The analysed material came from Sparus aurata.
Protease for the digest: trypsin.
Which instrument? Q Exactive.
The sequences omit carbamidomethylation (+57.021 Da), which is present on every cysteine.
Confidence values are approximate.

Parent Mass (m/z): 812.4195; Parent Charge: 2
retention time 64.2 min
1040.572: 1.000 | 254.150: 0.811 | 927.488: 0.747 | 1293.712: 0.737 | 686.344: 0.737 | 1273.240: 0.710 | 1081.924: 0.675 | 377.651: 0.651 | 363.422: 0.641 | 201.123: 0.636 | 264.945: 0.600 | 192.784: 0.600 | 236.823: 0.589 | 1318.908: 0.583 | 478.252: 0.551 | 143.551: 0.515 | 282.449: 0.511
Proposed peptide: GADSPGVLAAVDSTVHK (prob. 0.90)
Theoretical neutral mass: 1622.8264 Da | Mass error: -1.2 ppm | Share of listed intensity explained: 36% | Protein match: Protein disulfide-isomerase A5 (PDIA5, A0A671XHK1) | Organism: Sparus aurata | Order not fixed by the main ion series: G1-S4, P5-V7, A9-V11, D12-K17
Peak annotations: 686.34 -> y6, 927.49 -> y9, 1040.57 -> y10, 1293.71 -> y13, 254.15 -> internal PGV